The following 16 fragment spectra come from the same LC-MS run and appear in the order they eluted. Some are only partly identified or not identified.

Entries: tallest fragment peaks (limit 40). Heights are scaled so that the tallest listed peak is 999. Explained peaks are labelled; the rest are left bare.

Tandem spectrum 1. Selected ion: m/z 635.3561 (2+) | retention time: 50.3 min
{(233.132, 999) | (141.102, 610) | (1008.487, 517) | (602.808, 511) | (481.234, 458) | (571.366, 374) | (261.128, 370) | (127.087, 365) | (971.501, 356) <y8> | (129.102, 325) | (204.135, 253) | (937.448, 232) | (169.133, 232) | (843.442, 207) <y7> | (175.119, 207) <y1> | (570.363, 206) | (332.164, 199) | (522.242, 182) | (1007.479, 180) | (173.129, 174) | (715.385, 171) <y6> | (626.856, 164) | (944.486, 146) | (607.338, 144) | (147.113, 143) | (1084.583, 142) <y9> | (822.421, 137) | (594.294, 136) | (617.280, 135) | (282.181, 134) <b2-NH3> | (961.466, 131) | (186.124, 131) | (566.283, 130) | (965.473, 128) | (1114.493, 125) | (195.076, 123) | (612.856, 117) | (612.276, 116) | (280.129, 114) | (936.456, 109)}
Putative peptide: K(+57.02)LQQANLQNR [less likely, 35%]
Neutral mass: 1268.698 Da

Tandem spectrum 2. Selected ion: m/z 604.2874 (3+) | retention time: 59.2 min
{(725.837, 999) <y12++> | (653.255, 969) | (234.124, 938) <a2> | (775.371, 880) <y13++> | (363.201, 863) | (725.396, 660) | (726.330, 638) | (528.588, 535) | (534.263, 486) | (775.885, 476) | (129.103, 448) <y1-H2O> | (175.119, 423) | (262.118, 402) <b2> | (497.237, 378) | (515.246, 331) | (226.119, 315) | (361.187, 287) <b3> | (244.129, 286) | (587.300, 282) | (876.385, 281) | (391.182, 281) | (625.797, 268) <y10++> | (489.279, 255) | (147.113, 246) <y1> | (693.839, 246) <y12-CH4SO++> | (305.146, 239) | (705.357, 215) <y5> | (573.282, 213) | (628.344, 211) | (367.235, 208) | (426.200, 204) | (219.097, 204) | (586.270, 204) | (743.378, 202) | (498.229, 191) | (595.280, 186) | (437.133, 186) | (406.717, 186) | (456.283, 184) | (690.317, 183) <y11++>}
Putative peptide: NFVAEC(+57.02)EAGKPEM(+15.99)K(+57.02)K [less likely, 30%] or NFVAEC(+57.02)EAGKPE(+57.02)M(+15.99)KK [less likely, 5%]
The site of the modification is ambiguous.
Neutral mass: 1809.840 Da

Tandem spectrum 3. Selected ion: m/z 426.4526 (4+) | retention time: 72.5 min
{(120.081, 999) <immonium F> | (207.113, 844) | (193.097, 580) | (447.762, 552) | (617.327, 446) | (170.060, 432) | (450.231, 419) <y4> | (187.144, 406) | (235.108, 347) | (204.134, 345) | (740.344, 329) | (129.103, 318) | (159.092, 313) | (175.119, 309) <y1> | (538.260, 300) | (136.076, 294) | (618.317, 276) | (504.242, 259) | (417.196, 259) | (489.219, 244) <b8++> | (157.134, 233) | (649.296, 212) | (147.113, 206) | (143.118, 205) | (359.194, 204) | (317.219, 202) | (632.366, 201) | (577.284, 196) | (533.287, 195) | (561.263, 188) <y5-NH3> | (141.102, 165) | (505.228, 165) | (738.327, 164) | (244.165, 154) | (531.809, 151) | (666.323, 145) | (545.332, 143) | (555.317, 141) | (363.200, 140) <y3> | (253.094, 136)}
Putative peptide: KRFDDDEAFQSTSR as its M+1 isotope [highly likely, 85%]
Cleavages seen: 4 of 13; Neutral mass: 1701.781 Da (M+1 peak); Residues the ladder does not order: K1-A8, F9-Q10, T12-S13

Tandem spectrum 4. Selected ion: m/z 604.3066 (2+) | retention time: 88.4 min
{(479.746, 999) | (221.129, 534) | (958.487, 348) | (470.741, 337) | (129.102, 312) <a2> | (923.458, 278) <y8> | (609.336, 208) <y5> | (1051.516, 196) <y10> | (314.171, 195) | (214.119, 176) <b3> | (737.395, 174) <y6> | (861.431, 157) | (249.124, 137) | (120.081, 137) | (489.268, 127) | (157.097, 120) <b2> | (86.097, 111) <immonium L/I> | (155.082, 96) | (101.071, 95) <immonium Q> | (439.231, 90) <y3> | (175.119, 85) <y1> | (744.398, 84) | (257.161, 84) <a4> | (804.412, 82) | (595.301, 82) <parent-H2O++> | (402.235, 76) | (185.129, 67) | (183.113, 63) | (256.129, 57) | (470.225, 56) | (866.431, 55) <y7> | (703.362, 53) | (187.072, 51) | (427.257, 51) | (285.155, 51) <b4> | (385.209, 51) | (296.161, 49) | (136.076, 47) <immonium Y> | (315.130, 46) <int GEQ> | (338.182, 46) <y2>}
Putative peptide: GVGAGEQGLTYR [almost certain, 99%]
Cleavages seen: 9 of 11; Neutral mass: 1206.599 Da; Residues the ladder does not order: G1-V2, G8-L9

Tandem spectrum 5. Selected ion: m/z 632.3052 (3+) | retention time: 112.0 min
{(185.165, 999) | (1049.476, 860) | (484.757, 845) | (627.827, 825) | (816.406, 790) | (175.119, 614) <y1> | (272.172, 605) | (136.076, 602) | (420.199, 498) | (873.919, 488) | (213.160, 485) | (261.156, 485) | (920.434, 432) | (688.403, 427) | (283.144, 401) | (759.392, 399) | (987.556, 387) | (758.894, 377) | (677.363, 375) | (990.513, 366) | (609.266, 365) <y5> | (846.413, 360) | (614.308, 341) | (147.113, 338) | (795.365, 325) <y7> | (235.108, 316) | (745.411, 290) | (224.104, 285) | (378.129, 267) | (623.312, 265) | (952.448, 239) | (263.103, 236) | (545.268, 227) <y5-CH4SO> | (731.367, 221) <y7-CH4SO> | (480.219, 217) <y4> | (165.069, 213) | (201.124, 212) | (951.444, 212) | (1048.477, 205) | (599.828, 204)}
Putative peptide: (+57.02)-TKLPDLNC(+57.02)TSVESAM(+15.99)R [less likely, 15%] or TK(+57.02)LPDLNC(+57.02)TSVESAM(+15.99)R [less likely, 10%]
The site of the modification is ambiguous.
Neutral mass: 1893.894 Da

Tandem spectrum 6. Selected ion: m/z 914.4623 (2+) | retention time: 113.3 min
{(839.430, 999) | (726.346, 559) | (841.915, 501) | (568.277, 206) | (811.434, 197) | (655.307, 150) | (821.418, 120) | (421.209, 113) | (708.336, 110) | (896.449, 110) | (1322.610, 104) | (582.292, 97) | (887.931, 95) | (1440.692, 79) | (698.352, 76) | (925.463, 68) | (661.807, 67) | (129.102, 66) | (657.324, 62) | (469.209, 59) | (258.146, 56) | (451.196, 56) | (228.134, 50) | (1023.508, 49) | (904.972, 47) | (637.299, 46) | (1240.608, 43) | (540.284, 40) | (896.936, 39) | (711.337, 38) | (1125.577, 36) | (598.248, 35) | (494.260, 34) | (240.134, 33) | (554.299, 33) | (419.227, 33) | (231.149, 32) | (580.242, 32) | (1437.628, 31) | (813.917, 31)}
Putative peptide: SLHSQGITNAIISN(+0.98)DTR [less likely, 10%] or SLHSQGITNAIISNDTR(+0.98) [less likely, 10%] or QFHQIGVEWLGAESAR [less likely, 5%] or SLHSQGITN(+0.98)AIISNDTR [less likely, 5%]
Neutral mass: 1826.910 Da

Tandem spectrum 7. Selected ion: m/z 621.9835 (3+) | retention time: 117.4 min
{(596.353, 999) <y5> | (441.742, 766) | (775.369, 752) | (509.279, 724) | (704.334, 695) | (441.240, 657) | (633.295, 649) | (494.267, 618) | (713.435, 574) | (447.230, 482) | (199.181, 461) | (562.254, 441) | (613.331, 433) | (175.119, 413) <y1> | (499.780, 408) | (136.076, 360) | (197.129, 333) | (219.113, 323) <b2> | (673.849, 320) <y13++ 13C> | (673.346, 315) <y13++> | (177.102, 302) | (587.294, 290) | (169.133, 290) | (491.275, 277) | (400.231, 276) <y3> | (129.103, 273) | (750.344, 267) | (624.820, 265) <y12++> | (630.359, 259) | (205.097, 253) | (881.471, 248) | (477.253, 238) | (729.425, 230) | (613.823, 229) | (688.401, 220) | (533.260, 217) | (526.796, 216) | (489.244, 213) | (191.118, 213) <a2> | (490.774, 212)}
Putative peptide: AFVEAPPPGQSADPVPQR as its M+1 isotope [highly likely, 90%]
Cleavages seen: 6 of 17; Neutral mass: 1862.929 Da (M+1 peak); Residues the ladder does not order: A1-F2, V3-A5, P7-D13, P14-V15, P16-Q17

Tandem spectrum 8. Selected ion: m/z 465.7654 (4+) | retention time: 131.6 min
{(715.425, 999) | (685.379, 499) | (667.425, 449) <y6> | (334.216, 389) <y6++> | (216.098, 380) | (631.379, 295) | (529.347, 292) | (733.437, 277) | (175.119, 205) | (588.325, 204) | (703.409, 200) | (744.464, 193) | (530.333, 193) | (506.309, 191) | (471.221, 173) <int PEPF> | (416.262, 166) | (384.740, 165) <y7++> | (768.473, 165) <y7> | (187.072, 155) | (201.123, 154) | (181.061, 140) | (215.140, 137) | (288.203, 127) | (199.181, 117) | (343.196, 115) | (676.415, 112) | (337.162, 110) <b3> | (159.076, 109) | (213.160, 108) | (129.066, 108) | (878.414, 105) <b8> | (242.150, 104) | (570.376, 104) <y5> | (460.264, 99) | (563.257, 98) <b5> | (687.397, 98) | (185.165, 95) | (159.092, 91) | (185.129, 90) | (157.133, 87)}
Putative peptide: AQHPEPFALVTPGIRPK as its M+2 isotope [highly likely, 90%]
Cleavages seen: 6 of 16; Neutral mass: 1859.032 Da (M+2 peak); Residues the ladder does not order: A1-H3, P4-E5, P6-A8, L9-V10, G13-K17

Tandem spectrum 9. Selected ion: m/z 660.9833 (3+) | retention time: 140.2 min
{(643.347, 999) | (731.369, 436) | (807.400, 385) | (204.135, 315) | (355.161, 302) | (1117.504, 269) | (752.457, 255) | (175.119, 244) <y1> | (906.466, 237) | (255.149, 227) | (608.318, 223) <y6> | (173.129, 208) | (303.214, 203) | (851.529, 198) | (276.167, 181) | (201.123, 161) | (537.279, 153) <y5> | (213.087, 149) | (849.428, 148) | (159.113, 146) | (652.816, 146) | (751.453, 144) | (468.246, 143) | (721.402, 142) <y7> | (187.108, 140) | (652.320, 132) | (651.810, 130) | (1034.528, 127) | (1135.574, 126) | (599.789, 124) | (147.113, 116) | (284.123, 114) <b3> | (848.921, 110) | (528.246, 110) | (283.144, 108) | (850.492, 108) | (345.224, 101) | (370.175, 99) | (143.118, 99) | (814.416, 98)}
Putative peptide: APDPAKYPC(+57.02)MQ(+0.98)LAYAAGR [about even, 45%] or APDPAKYPC(+57.02)MQLAYAAGR as its M+1 isotope [less likely, 35%]
Deamidation and a 13C precursor both add about 1 Da.
Neutral mass: 1979.928 Da

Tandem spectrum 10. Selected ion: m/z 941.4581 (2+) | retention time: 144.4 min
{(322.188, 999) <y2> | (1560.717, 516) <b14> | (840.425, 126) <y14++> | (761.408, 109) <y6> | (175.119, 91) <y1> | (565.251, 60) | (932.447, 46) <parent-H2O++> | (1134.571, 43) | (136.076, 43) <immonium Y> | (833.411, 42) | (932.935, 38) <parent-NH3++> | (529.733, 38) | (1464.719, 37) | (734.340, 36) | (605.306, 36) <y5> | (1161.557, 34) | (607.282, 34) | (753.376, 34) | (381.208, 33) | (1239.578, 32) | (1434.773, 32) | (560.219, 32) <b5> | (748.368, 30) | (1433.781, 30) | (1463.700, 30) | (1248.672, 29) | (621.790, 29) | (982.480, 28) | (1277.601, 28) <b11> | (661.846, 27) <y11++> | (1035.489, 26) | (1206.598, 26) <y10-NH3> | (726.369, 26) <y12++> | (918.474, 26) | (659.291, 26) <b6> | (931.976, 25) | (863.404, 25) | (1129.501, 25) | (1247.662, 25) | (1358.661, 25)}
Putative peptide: SDVEEVYLADRPAN(+0.98)FR [almost certain, 99%]
Cleavages seen: 8 of 15; Neutral mass: 1880.902 Da; Residues the ladder does not order: S1-D2, V3-E4, Y7-D10, P12-N14

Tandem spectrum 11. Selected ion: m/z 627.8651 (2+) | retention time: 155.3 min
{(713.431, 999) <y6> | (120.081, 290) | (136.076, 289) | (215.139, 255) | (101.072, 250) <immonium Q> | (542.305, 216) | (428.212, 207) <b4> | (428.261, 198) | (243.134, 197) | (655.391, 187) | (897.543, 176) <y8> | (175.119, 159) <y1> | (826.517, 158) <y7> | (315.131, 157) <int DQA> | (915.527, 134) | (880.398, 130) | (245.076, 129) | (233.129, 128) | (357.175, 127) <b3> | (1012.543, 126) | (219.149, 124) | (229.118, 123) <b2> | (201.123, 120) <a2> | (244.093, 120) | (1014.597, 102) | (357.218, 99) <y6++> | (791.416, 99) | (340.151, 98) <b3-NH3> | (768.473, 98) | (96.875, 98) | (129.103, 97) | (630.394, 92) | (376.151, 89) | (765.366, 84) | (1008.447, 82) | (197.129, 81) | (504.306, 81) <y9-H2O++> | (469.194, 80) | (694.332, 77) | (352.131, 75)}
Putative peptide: LDQALPQLLSR as its M+1 isotope [almost certain, 99%]
Cleavages seen: 5 of 10; Neutral mass: 1253.716 Da (M+1 peak); Residues the ladder does not order: L1-D2, P6-S10

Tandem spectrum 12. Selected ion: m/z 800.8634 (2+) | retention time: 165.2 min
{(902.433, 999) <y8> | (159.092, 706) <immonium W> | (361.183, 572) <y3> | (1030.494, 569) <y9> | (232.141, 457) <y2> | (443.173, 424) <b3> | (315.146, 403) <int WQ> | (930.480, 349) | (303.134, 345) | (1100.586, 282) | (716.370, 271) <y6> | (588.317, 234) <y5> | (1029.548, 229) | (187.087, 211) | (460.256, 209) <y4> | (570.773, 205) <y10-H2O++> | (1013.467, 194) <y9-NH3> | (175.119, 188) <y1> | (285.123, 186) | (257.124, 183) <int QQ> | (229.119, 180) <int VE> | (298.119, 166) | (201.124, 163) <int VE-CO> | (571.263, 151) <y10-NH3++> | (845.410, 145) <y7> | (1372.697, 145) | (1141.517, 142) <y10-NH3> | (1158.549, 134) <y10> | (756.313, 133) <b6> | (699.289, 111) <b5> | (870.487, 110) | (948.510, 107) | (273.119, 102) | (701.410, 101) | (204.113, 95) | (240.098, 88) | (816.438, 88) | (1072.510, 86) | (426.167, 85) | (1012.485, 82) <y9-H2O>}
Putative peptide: C(+39.99)IWQQGEQQVEGR [more likely than not, 70%]
Neutral mass: 1599.712 Da

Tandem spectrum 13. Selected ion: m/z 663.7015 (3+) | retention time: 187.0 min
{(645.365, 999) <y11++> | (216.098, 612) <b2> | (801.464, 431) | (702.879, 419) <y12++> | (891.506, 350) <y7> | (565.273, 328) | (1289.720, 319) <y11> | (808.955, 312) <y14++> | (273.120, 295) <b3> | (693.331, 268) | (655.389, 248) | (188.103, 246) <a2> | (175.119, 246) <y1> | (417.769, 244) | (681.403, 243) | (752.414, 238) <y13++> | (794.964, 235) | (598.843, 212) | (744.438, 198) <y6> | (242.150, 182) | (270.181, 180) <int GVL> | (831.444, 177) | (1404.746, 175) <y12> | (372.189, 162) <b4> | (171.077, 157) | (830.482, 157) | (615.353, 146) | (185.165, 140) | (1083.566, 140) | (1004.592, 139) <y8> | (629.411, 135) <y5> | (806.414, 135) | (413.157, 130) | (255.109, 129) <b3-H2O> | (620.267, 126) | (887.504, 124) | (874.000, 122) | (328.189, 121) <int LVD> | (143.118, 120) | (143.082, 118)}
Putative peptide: NTGVLVDPSTLFDVQVKR as its M+1 isotope [almost certain, 99%]
Cleavages seen: 11 of 17; Neutral mass: 1988.083 Da (M+1 peak); Residues the ladder does not order: N1-T2, P8-T10, V14-K17

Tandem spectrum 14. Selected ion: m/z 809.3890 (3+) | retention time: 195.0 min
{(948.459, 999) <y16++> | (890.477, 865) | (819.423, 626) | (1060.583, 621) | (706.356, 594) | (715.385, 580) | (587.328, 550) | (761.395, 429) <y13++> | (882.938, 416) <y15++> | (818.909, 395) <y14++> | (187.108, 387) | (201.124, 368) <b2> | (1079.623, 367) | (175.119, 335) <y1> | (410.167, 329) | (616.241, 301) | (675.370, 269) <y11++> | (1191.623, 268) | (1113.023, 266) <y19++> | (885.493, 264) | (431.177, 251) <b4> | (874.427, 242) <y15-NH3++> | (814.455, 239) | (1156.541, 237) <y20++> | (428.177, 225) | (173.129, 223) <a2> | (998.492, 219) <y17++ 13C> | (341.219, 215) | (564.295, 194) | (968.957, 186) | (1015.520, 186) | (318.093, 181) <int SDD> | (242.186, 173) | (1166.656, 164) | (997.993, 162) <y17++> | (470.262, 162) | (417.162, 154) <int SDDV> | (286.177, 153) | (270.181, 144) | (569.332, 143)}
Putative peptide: LSDDVMQDGDSVLVFNFRPDR as its M+1 isotope [highly likely, 90%]
Cleavages seen: 9 of 20; Neutral mass: 2425.145 Da (M+1 peak); Residues the ladder does not order: G9-D10, S11-D20

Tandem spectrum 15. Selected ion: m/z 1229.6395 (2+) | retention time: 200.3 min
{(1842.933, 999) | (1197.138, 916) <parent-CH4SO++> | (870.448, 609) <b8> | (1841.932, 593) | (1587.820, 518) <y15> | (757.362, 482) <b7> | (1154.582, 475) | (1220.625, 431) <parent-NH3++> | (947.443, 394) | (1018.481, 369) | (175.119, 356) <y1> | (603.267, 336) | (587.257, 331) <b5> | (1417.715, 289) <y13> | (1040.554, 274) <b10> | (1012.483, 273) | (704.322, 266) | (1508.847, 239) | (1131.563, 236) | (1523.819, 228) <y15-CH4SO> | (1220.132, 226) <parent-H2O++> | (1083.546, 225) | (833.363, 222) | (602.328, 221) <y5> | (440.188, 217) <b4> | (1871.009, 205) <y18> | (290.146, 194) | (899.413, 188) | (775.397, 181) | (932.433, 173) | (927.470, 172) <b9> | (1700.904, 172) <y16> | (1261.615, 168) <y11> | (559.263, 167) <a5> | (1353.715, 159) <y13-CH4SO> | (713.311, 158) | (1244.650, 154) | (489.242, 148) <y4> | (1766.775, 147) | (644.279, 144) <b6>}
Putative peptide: SQSHFGLIGLGVM(+15.99)GENLVLNAER as its M+1 isotope [almost certain, 99%]
Cleavages seen: 11 of 22; Neutral mass: 2457.264 Da (M+1 peak); Residues the ladder does not order: S1-H4, G11-V12, M13-V18, N20-E22

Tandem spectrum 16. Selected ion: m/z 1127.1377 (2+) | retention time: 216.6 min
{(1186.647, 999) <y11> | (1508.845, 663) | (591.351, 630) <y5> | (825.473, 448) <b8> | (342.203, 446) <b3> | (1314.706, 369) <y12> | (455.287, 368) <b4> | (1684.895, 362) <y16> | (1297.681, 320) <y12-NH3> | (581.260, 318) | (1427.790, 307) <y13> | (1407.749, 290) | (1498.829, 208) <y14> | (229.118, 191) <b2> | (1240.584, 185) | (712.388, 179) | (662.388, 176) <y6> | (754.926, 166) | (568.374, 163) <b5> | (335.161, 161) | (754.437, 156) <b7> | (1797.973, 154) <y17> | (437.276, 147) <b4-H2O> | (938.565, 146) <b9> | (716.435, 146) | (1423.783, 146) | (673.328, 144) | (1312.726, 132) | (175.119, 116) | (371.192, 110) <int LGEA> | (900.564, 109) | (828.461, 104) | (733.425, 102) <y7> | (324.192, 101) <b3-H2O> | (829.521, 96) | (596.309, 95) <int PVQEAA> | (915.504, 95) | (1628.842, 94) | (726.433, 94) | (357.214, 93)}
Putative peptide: EVLLLGEAIQPVQEAAPYLAK as its M+1 isotope [almost certain, 99%]
Cleavages seen: 11 of 20; Neutral mass: 2252.261 Da (M+1 peak); Residues the ladder does not order: E1-V2, G6-E7, P11-E14, P17-K21

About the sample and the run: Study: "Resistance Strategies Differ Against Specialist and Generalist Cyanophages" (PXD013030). Proteins extracted in 2% SDC with sonication, reduced, alkylated and digested twice with trypsin, desalted on C18 tips; label-free reverse-phase nanoLC (180 min gradient) on a Q Exactive Plus, positive mode, top-10 HCD. Sample conditions: organism: Synechococcus; treatment: cyanophage infection. Protease used: trypsin. Peptide fragmentation: HCD.